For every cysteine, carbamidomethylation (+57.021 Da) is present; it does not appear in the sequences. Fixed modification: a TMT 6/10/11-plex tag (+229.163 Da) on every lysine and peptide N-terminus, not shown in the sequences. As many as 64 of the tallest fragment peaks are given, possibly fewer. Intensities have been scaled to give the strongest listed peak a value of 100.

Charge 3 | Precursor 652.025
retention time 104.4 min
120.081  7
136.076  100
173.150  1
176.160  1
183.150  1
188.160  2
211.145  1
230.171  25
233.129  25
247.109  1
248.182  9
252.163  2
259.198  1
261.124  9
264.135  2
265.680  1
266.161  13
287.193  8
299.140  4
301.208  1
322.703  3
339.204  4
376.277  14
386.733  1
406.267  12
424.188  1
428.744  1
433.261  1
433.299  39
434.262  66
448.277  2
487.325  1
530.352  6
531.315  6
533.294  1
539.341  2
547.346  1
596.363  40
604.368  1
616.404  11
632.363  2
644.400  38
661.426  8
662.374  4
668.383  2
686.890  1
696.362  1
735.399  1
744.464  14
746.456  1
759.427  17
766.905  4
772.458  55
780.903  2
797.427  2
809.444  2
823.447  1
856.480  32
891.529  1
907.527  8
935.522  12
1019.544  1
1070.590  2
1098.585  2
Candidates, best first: {"GFPLQYYPYYGK": "99%"}
Formula: C92[13C]8H138N16[15N]2O22
Explained intensity: 86%
Backbone bonds with an ion: 11 of 11
Species: Mus musculus
Termini: one end was not made by the enzyme
Order taken from the database: none
Annotated peaks: y1+ = 376.277, y2+ = 433.299, y3+ = 596.363, y4+ = 759.427, y5+ = 856.480, y5++ = 428.744, y6+ = 1019.544, b1+ = 287.193, b2+ = 434.262, b3+ = 531.315, b4+ = 644.400, b5+ = 772.458, b6+ = 935.522, b7+ = 1098.585, a1+ = 259.198, a2+ = 406.267, a4+ = 616.404, a5+ = 744.464, a6+ = 907.527, a7+ = 1070.590, internal PL-CO = 183.150, internal PL = 211.145, internal YP-CO = 233.129, internal YP = 261.124, internal PLQ = 339.204, internal YYP = 424.188, immonium F = 120.081, immonium Y = 136.076, tag ion = 230.171

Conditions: Organism of origin: Mus musculus. Experimental condition: material: spinal cord, Triton X-100 insoluble fraction; extract: 0.5% Triton X-100 insoluble fraction. The enzyme used for digestion was trypsin. MS used: Orbitrap Fusion Lumos.